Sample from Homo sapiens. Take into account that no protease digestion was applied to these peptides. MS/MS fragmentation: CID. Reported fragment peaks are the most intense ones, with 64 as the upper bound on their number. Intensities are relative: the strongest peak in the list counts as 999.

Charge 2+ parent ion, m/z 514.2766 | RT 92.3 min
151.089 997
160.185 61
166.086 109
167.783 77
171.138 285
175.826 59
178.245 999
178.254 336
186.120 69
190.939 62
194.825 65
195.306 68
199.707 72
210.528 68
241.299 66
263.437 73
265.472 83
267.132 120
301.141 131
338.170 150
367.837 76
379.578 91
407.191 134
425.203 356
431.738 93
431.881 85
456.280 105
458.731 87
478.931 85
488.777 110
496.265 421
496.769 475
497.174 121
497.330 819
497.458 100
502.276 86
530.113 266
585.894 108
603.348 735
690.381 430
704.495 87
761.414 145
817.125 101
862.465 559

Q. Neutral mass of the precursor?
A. 1026.539 Da, calculated as (m/z − 1.00728) × 2.

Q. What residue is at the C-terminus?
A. F = phenylalanine.

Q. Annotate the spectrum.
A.
- 166.086: y1+
- 267.132: y2+
- 338.170: y3+
- 425.203: y4+
- 456.280: b4+
- 603.348: b5+
- 690.381: b6+
- 761.414: b7+
- 862.465: b8+
- 407.191: y4-H2O+

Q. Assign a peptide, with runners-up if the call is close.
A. QTLLFSATF (confident, 98%)

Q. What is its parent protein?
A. ATP-dependent RNA helicase DDX42 (DDX42, Q86XP3), residues 433 to 441.

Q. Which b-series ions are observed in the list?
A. b4, b5, b6, b7 and b8.